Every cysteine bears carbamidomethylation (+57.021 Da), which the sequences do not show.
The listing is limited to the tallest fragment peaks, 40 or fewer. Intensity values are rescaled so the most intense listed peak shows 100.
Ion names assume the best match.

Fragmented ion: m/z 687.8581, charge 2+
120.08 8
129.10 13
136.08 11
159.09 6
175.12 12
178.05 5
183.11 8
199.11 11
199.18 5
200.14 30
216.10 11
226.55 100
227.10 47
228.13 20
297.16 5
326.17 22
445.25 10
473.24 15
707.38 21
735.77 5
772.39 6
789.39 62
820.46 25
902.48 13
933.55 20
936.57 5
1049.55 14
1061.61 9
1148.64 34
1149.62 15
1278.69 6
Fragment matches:
120.08	Imm-F
175.12	y1
199.11	a2
227.10	b2
326.17	b3
473.24	b4
789.39	y7
902.48	y8
1049.55	y9
Interpretation: PEVFIPSGIMER
Match confidence: strong, 90%
Modifications: none
Theoretical neutral mass: 1373.7013 Da
Explained intensity: 36%
Bonds covered: 5 of 11
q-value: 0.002
Observed mass: 1373.702 Da
Cleavage: one end was not made by the enzyme

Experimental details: Organism: Fomitopsis pinicola. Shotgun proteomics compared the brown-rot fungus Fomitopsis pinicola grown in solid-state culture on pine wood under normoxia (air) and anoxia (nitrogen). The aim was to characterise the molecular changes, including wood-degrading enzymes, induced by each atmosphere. The sample was digested using trypsin. Acquisition was done on Orbitrap Exploris 480.